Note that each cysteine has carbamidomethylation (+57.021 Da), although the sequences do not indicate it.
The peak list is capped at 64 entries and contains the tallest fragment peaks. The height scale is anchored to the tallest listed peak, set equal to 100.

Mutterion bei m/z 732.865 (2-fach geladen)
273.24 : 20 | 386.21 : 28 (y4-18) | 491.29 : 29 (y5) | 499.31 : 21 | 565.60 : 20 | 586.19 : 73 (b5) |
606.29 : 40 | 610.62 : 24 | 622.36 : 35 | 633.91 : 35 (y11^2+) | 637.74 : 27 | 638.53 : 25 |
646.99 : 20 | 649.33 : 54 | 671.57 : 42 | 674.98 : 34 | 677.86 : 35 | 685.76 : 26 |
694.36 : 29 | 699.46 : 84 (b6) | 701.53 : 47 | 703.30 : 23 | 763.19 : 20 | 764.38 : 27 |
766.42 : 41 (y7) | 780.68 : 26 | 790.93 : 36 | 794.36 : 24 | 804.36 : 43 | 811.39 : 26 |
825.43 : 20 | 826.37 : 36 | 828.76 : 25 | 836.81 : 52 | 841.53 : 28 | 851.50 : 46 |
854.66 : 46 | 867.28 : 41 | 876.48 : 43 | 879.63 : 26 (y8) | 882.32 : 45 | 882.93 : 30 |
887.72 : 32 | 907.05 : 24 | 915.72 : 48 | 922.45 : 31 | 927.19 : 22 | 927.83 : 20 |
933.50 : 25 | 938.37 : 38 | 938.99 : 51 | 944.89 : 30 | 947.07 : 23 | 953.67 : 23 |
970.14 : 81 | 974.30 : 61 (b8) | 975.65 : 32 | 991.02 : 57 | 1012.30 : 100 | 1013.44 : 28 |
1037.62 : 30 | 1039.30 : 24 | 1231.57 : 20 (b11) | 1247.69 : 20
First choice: [+27.9949]-GLEEELQFSLGSK (prob. 85%)
PTMs: formylation on the N-terminus
Molecular formula: C64H101N15O24
Calculated monoisotopic mass: 1463.7144 Da
Matched intensity: 17%
Backbone bonds with an ion: 5 of 12
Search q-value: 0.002
Order not fixed by the main ion series: G1-L2, Q7-F8, S9-G11, S12-K13

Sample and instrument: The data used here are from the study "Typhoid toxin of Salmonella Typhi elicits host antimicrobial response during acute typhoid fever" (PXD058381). This one is from Homo sapiens. The sample: material: blood plasma, immunodepleted of 14 abundant proteins. The protease here was trypsin. Acquisition: CID on LTQ Orbitrap Elite. Fragments were measured at unit resolution, so match them within 0.5 m/z.